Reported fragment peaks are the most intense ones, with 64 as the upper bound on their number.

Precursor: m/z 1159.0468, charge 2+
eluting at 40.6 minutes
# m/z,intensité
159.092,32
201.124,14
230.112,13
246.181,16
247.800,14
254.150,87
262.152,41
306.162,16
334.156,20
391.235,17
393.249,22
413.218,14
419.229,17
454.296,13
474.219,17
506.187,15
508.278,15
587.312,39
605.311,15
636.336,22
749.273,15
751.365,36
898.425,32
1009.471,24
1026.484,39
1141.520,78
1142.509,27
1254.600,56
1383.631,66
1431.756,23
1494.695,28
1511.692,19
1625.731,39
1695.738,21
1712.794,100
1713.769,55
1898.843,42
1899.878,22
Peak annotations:
mz,ion
246.181,y2
393.249,y3
508.278,y4
636.336,y5
751.365,y6
898.425,y7
1026.484,y8
1141.520,y9
1254.600,y10
1383.631,y11
1511.692,y12
1625.731,y13
1712.794,y14
1898.843,y15
419.229,b4
605.311,b5
1009.471,y8-NH3
1494.695,y12-NH3
1695.738,y14-NH3
254.150,b3-H2O
391.235,a4
201.124,int. SI
306.162,int. FW-CO
334.156,int. FW
506.187,int. DQFD
159.092,immonium W
Proposed sequence: ASIFWSNQEIDQFDQDFVK
Reliability: 0.99
Error: +4.0 ppm
Backbone bonds with an ion: 14 of 18
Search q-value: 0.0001
Measured neutral mass: 2316.079 Da
Stretches of unproven order: A1-F4, V18-K19

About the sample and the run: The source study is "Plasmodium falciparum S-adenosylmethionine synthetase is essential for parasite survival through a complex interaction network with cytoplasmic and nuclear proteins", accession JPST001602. The sample: organism: Plasmodium falciparum; strain: NF54; extract: streptavidin pull-down of biotinylated proteins; method: nanoLC-MS/MS Orbitrap Exploris 480 DDA positive mode. enzyme=trypsin. Peptides were fragmented with HCD.